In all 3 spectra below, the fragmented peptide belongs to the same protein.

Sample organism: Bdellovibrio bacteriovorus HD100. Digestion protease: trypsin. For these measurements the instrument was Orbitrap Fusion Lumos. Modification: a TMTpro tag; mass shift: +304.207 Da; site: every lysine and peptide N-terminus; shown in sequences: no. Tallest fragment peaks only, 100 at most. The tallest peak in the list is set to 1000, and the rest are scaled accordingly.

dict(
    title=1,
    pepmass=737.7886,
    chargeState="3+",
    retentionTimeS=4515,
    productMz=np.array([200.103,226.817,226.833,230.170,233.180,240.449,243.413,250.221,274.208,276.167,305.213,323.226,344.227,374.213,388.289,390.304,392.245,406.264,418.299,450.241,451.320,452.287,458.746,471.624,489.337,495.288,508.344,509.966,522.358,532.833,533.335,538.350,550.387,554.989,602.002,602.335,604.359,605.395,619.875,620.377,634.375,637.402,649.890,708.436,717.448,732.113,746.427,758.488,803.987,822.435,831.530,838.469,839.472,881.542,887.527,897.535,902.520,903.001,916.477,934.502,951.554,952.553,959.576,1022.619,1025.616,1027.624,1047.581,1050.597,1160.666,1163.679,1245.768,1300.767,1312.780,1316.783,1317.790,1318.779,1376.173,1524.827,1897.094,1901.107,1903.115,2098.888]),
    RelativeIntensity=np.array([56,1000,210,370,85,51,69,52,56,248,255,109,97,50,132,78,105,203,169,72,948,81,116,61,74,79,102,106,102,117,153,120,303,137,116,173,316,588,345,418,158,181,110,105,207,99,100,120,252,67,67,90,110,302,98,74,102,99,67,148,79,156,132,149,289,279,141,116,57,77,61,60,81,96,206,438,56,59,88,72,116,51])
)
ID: LADILESKQPGK
Probability correct: 99%
What each peak is: 451.320 = y1, 605.395 = y3, 604.359 = b3, 305.213 = intact tag, 803.987 = b9²⁺, 717.448 = b4, 418.299 = b1, 959.576 = b6, 508.344 = y2, 732.113 = prec-NH3³⁺, 390.304 = a1, 489.337 = b2, 897.535 = y11²⁺

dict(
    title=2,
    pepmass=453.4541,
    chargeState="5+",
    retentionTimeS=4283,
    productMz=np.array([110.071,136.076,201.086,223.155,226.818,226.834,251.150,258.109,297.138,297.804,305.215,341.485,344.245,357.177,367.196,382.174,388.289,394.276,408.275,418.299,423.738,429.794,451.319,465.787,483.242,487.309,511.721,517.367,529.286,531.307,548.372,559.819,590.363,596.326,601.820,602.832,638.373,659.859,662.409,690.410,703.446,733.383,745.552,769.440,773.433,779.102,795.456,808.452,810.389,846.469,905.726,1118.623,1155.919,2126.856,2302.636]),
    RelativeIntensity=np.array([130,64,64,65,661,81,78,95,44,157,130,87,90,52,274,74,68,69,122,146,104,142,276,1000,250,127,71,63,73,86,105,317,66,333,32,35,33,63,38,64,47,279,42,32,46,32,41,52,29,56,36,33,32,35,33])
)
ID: RILQDMGAEVIHLGHNR
Probability correct: 99%
What each peak is: 465.787 = b5²⁺, 596.326 = y5, 559.819 = b7²⁺, 733.383 = y6, 367.196 = y6²⁺, 483.242 = y4, 110.071 = imm(H), 305.215 = intact tag, 408.275 = b4²⁺, 423.738 = y7²⁺, 258.109 = int GAE, 344.245 = b3²⁺, 531.307 = b6²⁺, 251.150 = int IH, 223.155 = int IH-CO, 201.086 = int AE, 659.859 = b9²⁺, 846.469 = y7, 357.177 = int LQD, 1118.623 = b7, 601.820 = y11²⁺

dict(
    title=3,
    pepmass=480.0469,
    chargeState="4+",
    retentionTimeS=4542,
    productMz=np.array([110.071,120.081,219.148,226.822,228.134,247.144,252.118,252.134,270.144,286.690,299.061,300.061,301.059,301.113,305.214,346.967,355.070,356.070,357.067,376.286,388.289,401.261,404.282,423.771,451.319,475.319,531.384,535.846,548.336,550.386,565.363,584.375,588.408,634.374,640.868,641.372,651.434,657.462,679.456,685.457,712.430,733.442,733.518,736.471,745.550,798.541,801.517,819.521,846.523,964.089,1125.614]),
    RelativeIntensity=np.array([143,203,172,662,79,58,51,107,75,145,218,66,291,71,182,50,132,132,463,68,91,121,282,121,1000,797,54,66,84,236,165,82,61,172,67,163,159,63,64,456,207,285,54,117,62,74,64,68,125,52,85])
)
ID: VAPLLNADPATVK
Probability correct: 99%
What each peak is: 451.319 = y1, 475.319 = b2, 685.457 = b4, 404.282 = b1, 550.386 = y2, 305.214 = intact tag, 651.434 = y3, 401.261 = y5-H2O²⁺, 252.134 = int PAT-H2O, 270.144 = int PAT, 798.541 = b5, 301.113 = int NAD, 376.286 = a1, 819.521 = y5, 801.517 = y5-H2O, 657.462 = a4

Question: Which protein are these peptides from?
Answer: Fused isobutyryl-CoA mutase (icmF, Q6MLZ8).

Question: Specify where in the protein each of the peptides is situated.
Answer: RILQDMGAEVIHLGHNR (30-46), LADILESKQPGK (397-408), VAPLLNADPATVK (466-478).

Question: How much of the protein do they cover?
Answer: Covered residues: 42/1079 (4%).